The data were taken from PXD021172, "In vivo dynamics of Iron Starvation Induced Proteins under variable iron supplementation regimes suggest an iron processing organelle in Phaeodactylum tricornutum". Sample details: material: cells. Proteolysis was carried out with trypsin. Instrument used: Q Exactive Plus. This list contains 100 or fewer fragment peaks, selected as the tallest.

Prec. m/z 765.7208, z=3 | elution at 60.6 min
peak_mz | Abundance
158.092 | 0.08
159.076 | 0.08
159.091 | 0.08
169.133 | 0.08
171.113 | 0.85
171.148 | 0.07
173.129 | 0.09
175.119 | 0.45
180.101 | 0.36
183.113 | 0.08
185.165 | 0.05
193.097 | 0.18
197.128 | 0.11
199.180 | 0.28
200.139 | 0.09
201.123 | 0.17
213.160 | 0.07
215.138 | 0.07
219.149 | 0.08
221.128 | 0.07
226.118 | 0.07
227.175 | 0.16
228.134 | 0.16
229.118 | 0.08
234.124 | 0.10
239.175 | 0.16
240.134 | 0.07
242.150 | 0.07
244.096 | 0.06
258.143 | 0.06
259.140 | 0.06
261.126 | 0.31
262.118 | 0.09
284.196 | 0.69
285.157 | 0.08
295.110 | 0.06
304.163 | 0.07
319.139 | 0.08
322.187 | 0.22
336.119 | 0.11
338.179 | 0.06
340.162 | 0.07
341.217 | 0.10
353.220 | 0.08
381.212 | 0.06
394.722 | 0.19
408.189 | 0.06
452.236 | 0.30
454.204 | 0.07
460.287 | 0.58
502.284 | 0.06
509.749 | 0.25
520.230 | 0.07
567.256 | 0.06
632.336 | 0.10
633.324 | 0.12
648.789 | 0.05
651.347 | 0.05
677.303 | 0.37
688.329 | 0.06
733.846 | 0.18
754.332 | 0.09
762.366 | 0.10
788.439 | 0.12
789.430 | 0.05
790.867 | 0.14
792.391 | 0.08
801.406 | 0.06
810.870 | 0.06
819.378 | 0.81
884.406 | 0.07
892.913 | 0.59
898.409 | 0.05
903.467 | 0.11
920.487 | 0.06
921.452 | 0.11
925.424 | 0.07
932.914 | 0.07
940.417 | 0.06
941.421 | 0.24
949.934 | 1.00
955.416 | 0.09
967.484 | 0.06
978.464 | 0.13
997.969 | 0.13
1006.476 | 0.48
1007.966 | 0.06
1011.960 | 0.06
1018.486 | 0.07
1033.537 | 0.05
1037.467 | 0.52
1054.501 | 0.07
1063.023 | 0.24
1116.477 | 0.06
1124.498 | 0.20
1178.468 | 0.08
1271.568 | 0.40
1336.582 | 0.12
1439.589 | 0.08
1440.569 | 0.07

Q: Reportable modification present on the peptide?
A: No, none.

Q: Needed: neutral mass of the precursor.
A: Take the m/z, subtract 1.00728, multiply what remains by 3, and you get 2294.141 Da.

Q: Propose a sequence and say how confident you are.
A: AVLLNFGNLGYDDDRGDLATR [99%]

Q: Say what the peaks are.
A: {"y1": 175.119, "y4": 460.287, "y6": 632.336, "y7": 788.439, "y7^2": 394.722, "y8": 903.467, "y8^2": 452.236, "y9": 1018.486, "y9^2": 509.749, "y11^2": 648.789, "y12^2": 677.303, "y13^2": 733.846, "y14^2": 790.867, "y15^2": 819.378, "y16^2": 892.913, "y17^2": 949.934, "y18^2": 1006.476, "y19^2": 1063.023, "b2": 171.113, "b3": 284.196, "y1-NH3": 158.092, "y2-NH3": 259.140, "y12-NH3": 1336.582, "y15-NH3^2": 810.870, "y16-NH3^2": 884.406, "y17-NH3^2": 941.421, "y18-NH3^2": 997.969, "y19-NH3^2": 1054.501, "int. VL-CO": 185.165, "int. LL-CO": 199.180, "int. LN-CO": 200.139, "int. DL-CO": 201.123, "int. VL": 213.160, "int. LL": 227.175, "int. LN": 228.134, "int. DL": 229.118, "int. NF-CO": 234.124, "int. NF": 262.118, "int. GNL": 285.157, "int. NFG": 319.139, "int. GYD": 336.119, "int. LLN": 341.217}
Probable second peptide in the scan: IM(+15.99)FSPWTESDFR [z=2] - b2 261.126, y2 322.187, y6 754.332, y7 940.417, y8 1037.467, y9 1124.498, y10 1271.568